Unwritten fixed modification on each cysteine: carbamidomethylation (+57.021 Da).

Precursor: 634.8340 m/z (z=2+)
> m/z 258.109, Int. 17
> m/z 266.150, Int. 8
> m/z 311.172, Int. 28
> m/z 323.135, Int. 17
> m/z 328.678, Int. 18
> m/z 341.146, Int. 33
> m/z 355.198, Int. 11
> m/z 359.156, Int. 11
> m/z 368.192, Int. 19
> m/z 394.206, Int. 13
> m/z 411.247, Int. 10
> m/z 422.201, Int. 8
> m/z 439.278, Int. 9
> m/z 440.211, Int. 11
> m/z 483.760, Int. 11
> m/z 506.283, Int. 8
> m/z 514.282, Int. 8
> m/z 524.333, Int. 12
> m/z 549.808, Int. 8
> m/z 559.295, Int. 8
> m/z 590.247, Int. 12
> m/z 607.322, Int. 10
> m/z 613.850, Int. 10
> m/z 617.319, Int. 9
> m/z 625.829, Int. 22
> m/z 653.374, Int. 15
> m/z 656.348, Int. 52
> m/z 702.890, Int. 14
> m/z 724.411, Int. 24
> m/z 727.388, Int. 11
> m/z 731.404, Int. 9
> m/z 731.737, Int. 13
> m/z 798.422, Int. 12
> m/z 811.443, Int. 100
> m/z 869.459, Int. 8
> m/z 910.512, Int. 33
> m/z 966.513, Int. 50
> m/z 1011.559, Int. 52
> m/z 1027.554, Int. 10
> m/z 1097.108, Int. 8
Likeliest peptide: EQTVSAELVHR
Confidence: high, 99%
Competing matches: -
Modifications: none | Elemental formula: C53H89N17O19 | Calculated mass: 1267.6521 Da | Error: +1.1 ppm | Protein match: General secretion pathway protein A (MXAN_5765, Q1D0C1) | Organism: Myxococcus xanthus | Measured neutral mass: 1267.653 Da | Residues whose order the peaks leave open: E1-Q2, V9-R11
Annotation: b2 at 258.109; b3-H2O at 341.146; b3 at 359.156; y3 at 411.247; b4-H2O at 440.211; y9++ at 506.283; y4 at 524.333; p-H2O++ at 625.829; y5 at 653.374; y6 at 724.411; y7 at 811.443; y8 at 910.512; y9 at 1011.559
Probable second peptide in the scan: AAPAAPAAQPKPPAPAPEKPAAAKPAAAPAQAGGR (5+, m/z 633.95): b4 at 311.172; y6 at 559.295; y7 at 656.348; y8 at 727.388; y9 at 798.422; y10 at 869.459; y11 at 966.513

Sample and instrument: Organism(s): Myxococcus xanthus DK 1622. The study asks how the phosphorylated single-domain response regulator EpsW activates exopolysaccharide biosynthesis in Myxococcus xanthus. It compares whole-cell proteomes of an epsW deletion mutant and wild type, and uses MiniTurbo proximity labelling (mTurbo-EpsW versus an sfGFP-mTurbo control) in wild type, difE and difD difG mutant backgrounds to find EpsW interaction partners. The sample: strain: DK1622 background; material: cells. Digested with trypsin. Which instrument and fragmentation? Orbitrap Exploris 480 and HCD.